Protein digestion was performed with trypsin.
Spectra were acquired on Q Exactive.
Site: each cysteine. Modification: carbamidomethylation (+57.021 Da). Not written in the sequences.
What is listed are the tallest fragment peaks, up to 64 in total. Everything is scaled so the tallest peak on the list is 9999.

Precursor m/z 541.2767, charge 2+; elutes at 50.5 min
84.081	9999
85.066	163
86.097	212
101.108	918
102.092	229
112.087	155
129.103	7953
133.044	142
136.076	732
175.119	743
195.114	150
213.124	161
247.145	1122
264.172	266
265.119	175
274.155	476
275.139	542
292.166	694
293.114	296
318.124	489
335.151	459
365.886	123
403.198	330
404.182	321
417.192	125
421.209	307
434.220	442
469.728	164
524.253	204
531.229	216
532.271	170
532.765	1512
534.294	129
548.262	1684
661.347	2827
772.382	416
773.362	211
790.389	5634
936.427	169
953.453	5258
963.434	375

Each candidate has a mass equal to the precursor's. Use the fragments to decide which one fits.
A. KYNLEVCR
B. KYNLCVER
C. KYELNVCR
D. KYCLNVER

(C)

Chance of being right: 99%
Fragment annotation:
* 175.119 = y1
* 335.151 = y2
* 434.220 = y3
* 548.262 = y4
* 661.347 = y5
* 790.389 = y6
* 953.453 = y7
* 292.166 = b2
* 421.209 = b3
* 534.294 = b4
* 318.124 = y2-NH3
* 417.192 = y3-NH3
* 772.382 = y6-H2O
* 773.362 = y6-NH3
* 936.427 = y7-NH3
* 274.155 = b2-H2O
* 275.139 = b2-NH3
* 403.198 = b3-H2O
* 404.182 = b3-NH3
* 101.108 = a1
* 264.172 = a2
* 532.271 = precursor-H2O^2+
* 532.765 = precursor-NH3^2+
* 265.119 = int YE-CO
* 293.114 = int YE
* 84.081 = K-NH3 immonium
* 86.097 = L/I immonium
* 112.087 = R-NH3 immonium
* 133.044 = C(cam) immonium
* 136.076 = Y immonium